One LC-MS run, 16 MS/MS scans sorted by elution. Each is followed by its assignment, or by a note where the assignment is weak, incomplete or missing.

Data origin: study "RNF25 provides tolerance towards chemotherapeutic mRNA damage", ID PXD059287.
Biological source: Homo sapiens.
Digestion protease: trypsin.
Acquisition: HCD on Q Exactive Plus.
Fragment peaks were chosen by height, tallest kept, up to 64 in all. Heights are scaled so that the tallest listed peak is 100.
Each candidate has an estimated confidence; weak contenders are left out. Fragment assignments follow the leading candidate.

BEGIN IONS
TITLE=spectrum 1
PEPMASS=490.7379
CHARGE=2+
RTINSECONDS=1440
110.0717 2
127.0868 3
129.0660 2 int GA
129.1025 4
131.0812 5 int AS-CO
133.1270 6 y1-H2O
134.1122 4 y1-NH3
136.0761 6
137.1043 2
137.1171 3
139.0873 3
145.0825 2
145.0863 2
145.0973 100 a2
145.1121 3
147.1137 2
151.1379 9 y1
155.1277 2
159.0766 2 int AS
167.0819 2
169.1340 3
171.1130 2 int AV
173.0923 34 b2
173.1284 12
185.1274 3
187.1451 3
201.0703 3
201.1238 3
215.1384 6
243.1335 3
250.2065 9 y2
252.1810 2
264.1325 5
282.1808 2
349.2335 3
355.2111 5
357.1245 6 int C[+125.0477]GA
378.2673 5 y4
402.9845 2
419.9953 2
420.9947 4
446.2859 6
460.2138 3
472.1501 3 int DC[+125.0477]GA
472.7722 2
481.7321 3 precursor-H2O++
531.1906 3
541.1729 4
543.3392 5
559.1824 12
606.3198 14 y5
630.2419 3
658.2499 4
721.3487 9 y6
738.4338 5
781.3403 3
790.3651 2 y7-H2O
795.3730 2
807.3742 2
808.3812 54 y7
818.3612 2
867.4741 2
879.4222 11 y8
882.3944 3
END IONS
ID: TASDC[+125.0477]GAVK[+4.0251] (confidence 0.90)
Measured neutral mass: 979.461 Da

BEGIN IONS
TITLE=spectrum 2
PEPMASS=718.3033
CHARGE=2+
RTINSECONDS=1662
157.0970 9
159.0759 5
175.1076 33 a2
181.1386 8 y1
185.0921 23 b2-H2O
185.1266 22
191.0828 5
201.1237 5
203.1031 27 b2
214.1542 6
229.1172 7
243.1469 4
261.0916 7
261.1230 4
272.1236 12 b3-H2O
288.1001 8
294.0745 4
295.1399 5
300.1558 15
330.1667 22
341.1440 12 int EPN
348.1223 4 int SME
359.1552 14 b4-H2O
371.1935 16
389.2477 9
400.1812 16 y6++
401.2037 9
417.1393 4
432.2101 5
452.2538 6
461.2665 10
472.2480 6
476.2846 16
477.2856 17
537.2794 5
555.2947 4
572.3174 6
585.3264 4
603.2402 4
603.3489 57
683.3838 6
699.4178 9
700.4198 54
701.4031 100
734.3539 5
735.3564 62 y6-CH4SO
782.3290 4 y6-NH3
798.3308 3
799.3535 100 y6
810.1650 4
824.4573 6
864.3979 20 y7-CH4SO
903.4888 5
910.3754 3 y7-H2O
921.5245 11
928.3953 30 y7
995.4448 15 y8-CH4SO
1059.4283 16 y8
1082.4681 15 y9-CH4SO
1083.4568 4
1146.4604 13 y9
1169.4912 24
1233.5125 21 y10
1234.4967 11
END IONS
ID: TTSSMEPNEM[Oxidation]MR[Label:13C(6)] (confidence 0.55) or TTSSMEPNEMM[Oxidation]R[Label:13C(6)] (confidence 0.40)
Positional isomers that this scan does not fully resolve.
Measured neutral mass: 1434.592 Da

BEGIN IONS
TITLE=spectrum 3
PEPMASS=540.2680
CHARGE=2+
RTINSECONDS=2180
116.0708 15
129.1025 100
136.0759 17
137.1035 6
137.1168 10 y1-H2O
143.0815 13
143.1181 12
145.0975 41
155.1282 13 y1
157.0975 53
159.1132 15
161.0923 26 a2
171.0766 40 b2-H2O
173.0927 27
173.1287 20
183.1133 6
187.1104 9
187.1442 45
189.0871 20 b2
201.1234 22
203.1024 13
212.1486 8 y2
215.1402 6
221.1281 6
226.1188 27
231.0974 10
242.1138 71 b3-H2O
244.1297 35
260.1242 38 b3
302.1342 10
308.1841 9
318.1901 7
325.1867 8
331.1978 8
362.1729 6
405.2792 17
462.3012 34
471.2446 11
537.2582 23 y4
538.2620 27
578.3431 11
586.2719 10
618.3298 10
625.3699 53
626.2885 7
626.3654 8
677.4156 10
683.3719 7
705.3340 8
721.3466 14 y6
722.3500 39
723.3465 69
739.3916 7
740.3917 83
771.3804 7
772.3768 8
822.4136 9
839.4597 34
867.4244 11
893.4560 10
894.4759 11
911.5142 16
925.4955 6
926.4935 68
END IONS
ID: TSAVPSPC[+125.0477]GK[+8.0142] (confidence 0.85)
Measured neutral mass: 1078.521 Da

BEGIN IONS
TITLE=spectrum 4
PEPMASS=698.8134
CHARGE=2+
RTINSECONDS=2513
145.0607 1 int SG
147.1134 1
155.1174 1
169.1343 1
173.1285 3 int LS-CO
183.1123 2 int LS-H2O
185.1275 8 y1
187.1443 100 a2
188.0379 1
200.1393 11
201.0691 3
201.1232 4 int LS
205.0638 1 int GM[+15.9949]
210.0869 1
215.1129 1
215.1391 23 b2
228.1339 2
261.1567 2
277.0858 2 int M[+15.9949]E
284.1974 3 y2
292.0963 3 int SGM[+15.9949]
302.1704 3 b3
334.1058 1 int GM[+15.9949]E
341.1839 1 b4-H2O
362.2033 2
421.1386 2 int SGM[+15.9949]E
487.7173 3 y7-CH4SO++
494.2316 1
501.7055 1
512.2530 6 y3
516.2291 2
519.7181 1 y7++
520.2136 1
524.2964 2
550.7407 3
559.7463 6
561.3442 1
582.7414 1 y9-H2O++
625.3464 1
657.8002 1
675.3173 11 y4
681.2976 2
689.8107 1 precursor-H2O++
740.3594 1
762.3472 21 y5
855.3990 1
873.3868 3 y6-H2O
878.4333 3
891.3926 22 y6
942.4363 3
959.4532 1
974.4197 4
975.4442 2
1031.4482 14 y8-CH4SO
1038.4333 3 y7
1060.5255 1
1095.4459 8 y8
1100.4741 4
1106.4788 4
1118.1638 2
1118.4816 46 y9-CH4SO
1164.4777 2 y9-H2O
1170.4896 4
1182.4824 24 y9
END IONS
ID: TLSGM[+15.9949]ESYC[+125.0477]VR[+10.0083] (confidence 0.90)
Measured neutral mass: 1395.612 Da

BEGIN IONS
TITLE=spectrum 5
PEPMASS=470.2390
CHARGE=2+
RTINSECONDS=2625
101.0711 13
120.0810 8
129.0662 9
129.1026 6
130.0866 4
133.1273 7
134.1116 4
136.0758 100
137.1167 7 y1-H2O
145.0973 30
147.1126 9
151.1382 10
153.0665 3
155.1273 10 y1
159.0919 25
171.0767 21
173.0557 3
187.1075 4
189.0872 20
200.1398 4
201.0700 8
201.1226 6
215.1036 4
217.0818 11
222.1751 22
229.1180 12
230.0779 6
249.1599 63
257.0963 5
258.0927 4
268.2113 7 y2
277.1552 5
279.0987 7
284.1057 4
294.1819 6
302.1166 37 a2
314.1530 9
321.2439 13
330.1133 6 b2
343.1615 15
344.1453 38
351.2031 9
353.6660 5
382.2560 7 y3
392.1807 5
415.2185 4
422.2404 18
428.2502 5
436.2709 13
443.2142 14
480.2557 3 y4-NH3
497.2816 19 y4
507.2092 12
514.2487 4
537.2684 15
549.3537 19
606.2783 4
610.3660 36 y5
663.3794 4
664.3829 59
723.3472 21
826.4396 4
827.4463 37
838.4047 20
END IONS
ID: TC[+125.0477]LDNLK[+8.0142] (confidence 0.85)
Measured neutral mass: 938.463 Da

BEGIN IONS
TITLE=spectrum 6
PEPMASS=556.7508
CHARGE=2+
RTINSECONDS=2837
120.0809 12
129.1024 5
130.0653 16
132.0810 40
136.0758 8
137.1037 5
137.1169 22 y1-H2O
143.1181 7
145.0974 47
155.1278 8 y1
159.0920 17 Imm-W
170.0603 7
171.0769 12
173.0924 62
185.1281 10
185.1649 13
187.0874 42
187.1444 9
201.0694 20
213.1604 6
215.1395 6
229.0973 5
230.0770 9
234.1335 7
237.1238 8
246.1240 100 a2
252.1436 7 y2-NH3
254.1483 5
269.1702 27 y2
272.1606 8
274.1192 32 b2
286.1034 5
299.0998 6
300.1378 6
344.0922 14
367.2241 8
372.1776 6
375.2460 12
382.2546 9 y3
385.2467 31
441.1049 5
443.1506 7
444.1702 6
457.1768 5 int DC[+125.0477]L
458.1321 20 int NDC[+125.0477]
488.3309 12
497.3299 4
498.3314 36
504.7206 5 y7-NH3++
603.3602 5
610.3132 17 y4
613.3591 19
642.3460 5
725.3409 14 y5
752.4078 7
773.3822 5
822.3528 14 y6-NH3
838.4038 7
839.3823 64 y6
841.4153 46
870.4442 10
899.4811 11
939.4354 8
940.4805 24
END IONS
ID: SWNDC[+125.0477]LNK[+8.0142] (confidence 0.90)
Measured neutral mass: 1111.487 Da

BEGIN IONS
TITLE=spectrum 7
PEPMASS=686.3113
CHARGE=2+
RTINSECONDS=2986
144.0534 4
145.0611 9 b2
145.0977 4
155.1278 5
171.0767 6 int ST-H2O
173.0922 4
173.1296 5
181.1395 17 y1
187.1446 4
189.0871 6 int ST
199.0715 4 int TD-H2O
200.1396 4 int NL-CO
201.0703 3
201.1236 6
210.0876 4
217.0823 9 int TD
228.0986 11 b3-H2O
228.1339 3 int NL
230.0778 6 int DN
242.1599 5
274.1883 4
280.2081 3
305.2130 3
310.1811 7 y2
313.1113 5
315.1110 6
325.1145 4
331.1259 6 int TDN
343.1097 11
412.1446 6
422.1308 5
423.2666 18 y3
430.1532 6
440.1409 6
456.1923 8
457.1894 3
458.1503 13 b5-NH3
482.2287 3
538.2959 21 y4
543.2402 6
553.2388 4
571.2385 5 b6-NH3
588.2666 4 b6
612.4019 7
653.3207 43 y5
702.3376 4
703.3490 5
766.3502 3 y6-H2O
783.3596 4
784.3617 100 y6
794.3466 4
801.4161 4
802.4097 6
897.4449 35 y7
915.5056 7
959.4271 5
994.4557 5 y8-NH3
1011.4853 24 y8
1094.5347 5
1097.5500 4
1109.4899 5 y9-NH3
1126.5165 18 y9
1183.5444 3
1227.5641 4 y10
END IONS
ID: GSTDNLMDDIER[Label:13C(6)] (confidence 0.99)
PTMs: a heavy SILAC label on R12
Elemental formula: C47[13C]6H88N16O24S
Calculated monoisotopic mass: 1370.6079 Da
Precursor mass error: +0.1 ppm
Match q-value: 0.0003
Measured neutral mass: 1370.608 Da

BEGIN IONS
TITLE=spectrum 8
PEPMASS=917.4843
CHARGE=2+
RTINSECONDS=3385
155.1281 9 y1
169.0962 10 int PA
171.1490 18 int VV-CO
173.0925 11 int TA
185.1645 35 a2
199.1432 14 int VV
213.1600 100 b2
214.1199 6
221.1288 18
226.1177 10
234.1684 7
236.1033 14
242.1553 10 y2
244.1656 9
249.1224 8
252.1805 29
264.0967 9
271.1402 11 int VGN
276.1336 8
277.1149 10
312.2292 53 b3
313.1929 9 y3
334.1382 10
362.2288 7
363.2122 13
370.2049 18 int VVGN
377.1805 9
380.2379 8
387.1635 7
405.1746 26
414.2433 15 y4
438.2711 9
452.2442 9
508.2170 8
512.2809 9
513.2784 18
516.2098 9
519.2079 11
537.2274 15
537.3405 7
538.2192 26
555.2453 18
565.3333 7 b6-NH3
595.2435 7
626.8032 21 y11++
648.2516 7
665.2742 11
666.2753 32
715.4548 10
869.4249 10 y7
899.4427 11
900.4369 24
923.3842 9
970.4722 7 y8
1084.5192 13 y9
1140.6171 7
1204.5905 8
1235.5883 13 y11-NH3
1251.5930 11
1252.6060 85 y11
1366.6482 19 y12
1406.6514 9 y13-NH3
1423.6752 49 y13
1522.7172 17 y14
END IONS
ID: VIVVGNPANTNC[+125.0477]LTASK[+8.0142] (confidence 0.90)
Measured neutral mass: 1832.954 Da

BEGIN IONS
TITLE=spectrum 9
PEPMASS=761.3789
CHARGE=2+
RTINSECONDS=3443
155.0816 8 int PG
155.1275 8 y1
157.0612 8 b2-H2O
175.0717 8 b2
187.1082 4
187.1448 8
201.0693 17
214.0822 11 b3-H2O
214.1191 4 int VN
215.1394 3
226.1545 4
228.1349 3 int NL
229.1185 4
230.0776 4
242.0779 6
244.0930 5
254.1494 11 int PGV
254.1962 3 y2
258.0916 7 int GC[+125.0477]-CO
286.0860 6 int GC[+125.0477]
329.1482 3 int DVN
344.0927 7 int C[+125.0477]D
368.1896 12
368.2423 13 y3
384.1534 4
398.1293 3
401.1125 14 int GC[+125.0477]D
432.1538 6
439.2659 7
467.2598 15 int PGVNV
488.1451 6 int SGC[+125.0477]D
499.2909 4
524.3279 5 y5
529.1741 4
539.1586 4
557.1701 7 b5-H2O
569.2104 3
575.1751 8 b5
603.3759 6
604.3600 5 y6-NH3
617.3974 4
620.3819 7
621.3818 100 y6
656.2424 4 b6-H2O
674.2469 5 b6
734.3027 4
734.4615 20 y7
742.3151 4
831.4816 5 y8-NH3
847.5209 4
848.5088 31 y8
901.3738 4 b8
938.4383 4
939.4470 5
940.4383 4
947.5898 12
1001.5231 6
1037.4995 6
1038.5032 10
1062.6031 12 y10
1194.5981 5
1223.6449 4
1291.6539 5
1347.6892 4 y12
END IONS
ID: SSGC[+125.0477]DVNLPGVNVK[+8.0142] (confidence 0.90)
Measured neutral mass: 1520.743 Da

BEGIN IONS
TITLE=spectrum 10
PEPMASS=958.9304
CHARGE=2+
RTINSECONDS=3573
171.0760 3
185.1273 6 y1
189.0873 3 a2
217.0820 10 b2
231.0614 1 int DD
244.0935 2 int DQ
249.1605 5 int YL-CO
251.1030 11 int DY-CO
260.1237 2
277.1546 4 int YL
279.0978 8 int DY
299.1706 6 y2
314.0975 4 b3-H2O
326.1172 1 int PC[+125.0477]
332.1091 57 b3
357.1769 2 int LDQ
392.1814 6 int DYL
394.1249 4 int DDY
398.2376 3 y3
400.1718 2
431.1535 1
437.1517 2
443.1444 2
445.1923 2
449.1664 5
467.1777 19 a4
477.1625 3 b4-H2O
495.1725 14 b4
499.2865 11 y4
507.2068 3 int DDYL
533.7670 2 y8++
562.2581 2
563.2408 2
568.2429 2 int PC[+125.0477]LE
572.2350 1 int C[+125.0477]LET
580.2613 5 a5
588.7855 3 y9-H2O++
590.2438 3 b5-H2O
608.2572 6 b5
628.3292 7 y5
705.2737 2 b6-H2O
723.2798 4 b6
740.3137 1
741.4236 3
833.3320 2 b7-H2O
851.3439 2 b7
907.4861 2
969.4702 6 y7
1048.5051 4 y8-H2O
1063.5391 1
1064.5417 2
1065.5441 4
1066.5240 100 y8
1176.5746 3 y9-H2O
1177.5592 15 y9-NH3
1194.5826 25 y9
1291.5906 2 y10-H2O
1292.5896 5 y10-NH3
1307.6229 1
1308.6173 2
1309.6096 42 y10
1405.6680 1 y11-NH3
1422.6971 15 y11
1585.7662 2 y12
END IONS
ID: TDDYLDQPC[+125.0477]LETVNR[+10.0083] (confidence 0.90)
Measured neutral mass: 1915.846 Da

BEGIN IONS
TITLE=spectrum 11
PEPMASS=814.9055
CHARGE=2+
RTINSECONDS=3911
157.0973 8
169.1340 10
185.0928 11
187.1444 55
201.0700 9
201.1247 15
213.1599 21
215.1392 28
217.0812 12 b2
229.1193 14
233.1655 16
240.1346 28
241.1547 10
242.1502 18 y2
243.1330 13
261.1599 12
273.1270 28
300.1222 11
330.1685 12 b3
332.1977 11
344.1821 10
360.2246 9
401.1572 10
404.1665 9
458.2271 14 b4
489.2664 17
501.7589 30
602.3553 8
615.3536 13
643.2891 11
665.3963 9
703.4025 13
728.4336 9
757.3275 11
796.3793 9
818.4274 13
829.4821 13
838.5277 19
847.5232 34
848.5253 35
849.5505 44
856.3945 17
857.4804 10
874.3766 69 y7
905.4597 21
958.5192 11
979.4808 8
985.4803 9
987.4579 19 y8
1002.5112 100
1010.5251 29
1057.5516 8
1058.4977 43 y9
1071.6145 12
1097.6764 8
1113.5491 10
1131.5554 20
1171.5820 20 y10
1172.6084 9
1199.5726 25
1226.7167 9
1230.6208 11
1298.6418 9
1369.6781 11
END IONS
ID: TDIQIALPSGC[+125.0477]YGR[+10.0083] (confidence 0.90)
Measured neutral mass: 1627.796 Da

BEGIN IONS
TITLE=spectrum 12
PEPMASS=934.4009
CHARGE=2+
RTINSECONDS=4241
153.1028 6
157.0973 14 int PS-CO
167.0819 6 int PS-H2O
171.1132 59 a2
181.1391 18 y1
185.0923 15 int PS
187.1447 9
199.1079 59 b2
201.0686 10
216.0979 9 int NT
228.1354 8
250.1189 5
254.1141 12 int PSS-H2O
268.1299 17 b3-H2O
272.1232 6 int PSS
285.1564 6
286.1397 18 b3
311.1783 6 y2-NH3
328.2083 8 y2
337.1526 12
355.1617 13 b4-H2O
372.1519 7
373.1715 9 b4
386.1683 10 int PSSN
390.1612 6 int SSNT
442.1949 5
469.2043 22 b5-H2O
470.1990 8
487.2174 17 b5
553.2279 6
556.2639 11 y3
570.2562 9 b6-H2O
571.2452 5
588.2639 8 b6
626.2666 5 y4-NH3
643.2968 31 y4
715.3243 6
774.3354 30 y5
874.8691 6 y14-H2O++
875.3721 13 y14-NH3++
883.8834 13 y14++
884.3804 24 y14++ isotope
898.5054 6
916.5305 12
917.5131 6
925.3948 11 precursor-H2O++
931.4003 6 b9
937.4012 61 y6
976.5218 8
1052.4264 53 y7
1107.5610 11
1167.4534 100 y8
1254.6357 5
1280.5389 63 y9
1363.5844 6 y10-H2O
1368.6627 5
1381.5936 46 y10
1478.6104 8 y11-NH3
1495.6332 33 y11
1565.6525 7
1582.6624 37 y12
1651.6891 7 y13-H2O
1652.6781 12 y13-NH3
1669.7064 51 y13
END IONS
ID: TPSSNTLDDYMSC[+125.0477]FR[+6.0201] (confidence 0.90)
Measured neutral mass: 1866.787 Da

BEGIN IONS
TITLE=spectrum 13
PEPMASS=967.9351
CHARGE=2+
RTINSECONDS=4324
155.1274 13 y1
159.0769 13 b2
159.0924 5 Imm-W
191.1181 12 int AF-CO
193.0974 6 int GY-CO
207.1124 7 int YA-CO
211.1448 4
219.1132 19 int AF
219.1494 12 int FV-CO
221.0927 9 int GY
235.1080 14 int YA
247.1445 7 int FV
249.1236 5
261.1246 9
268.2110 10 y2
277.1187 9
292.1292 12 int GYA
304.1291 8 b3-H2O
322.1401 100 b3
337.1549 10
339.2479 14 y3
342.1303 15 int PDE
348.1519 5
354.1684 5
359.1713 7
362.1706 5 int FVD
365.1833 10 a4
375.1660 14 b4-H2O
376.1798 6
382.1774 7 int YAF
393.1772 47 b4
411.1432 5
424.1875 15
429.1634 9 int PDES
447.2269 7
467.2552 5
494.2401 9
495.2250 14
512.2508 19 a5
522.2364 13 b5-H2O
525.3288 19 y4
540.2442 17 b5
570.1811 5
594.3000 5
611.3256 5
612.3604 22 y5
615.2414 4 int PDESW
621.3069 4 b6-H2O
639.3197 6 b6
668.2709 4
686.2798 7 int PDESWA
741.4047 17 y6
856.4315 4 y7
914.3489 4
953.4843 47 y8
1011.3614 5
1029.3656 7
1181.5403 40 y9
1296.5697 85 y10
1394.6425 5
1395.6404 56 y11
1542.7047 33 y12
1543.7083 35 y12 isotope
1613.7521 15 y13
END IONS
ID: TGYAFVDC[+125.0477]PDESWALK[+8.0142] (confidence 0.90)
Measured neutral mass: 1933.856 Da

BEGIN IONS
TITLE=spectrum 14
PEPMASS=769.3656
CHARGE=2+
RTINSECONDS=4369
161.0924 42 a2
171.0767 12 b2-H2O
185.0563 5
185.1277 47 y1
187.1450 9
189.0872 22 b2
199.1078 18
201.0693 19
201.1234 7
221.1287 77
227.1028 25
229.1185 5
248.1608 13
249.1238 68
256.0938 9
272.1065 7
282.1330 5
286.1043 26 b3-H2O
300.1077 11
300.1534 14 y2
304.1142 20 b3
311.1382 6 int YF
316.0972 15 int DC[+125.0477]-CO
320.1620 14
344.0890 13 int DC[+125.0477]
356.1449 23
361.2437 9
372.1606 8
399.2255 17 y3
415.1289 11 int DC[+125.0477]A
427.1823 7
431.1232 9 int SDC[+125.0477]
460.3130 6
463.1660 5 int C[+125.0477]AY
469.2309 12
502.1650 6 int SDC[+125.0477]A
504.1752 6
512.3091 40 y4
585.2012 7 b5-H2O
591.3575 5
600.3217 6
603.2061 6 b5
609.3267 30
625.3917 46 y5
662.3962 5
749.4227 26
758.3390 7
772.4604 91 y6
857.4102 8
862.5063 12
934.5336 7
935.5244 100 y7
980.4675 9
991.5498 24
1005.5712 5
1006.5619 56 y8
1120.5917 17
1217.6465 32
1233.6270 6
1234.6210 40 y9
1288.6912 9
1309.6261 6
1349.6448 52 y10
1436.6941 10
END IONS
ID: TSDC[+125.0477]AYFILVDR[+10.0083] (confidence 0.90)
Measured neutral mass: 1536.717 Da

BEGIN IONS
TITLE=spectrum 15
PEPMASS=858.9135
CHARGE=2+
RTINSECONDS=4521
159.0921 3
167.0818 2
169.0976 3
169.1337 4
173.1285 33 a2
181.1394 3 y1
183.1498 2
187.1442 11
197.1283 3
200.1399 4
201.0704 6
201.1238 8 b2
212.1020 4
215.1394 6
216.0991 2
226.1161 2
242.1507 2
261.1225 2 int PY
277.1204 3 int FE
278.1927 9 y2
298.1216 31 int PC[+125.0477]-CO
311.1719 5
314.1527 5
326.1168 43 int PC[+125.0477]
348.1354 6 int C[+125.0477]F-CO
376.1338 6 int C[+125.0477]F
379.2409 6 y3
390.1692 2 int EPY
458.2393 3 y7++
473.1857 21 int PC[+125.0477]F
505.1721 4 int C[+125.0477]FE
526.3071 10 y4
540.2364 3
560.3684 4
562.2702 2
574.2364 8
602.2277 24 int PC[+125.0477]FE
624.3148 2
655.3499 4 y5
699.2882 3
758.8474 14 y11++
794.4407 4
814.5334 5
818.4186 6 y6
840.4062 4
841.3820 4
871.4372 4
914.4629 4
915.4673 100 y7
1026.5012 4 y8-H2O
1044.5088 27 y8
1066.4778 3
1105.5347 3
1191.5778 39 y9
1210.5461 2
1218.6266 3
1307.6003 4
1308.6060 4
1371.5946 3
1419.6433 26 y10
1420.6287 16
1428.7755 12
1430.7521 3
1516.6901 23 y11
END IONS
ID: SLPC[+125.0477]FEPYEFTPR[+6.0201] (confidence 0.90)
Measured neutral mass: 1715.812 Da

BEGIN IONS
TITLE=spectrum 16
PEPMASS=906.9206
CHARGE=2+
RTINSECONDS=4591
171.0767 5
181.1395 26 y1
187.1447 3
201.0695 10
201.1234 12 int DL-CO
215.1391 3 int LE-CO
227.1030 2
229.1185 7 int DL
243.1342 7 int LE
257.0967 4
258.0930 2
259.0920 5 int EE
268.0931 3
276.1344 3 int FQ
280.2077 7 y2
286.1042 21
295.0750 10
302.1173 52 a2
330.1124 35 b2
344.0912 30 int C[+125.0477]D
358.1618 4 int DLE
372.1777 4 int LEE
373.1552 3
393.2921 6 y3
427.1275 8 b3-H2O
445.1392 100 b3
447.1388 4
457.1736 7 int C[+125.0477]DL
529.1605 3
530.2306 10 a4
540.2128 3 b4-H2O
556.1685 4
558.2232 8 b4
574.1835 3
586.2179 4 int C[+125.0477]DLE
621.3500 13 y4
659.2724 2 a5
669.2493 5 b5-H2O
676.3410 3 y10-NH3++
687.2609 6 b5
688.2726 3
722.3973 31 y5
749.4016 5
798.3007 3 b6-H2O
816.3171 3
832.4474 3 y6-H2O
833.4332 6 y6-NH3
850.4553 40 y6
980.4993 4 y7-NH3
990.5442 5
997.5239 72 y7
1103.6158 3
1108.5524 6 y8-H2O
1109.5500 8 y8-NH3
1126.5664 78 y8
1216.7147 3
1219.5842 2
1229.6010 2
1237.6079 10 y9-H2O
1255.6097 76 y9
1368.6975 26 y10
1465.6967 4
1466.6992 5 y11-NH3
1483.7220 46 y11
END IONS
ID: TC[+125.0477]DLEEFQTC[+125.0477]LVR[+6.0201] (confidence 0.90)
Measured neutral mass: 1811.827 Da